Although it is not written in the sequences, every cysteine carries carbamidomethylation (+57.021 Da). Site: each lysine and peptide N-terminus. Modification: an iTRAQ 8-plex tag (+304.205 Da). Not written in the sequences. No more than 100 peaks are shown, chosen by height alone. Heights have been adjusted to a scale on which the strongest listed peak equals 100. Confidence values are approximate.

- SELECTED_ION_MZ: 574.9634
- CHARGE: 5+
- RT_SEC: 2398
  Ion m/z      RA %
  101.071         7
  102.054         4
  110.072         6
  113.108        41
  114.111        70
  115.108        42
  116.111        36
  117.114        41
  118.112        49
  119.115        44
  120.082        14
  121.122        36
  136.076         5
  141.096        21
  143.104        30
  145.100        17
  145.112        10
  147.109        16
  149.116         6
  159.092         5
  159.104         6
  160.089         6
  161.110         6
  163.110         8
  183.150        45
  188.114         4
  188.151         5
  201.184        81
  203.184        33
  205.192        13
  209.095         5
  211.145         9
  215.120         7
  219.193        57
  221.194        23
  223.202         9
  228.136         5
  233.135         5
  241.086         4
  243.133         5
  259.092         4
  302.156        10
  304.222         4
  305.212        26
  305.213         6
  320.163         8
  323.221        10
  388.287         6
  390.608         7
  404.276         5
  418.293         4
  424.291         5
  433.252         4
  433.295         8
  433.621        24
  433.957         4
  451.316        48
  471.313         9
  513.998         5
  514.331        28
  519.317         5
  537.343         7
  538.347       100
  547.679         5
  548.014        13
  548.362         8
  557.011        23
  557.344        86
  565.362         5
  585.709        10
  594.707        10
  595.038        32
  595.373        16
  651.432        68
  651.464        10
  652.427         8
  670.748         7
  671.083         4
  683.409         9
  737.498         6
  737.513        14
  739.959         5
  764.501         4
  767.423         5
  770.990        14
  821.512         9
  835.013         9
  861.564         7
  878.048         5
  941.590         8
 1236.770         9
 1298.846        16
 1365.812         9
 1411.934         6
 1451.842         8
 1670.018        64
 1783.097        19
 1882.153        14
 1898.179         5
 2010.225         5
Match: KKELEEIVQPIISK 0.99
Calculated monoisotopic mass: 2869.7927 Da
Precursor error: -4.2 ppm
Matched intensity: 61%
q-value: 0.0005
Taxon: Mus musculus
Measured neutral mass: 2869.781 Da
Interpreted peaks: 101.071 is imm Q; 102.054 is imm E; 113.108 is tag reporter; 114.111 is tag reporter; 115.108 is tag reporter; 116.111 is tag reporter; 117.114 is tag reporter; 118.112 is tag reporter; 119.115 is tag reporter; 121.122 is tag reporter; 183.150 is internal PI-CO; 211.145 is internal PI; 243.133 is internal EL; 259.092 is internal EE; 305.212 is tag ion; 390.608 is b2+++; 433.621 is b3+++; 433.957 is b3+++ iso1; 451.316 is y1; 471.313 is b4+++; 514.331 is b5+++; 538.347 is y2; 557.344 is b6+++; 595.038 is b7+++; 595.373 is b7+++ iso1; 651.432 is y3; 670.748 is b9+++; 671.083 is b9+++ iso1; 737.513 is b1; 770.990 is b5++; 861.564 is y5; 941.590 is b8++; 1298.846 is b3; 1411.934 is b4; 1670.018 is b6; 1783.097 is b7; 1882.153 is b8; 2010.225 is b9

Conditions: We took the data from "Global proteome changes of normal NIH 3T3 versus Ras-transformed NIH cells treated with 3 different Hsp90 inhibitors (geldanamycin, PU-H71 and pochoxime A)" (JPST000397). Organism: Mus musculus. Recorded for this sample: material: cultured fibroblast cells; time: 24 h treatment; medium: DMEM with 10% fetal bovine serum; mixed in run: normal NIH-3T3 and Ras-transformed NIH-3T3 cells treated with vehicle (DMSO), geldanamycin, PU-H71 or pochoxime A. The proteins had been digested by trypsin. MS instrument: TripleTOF 5600.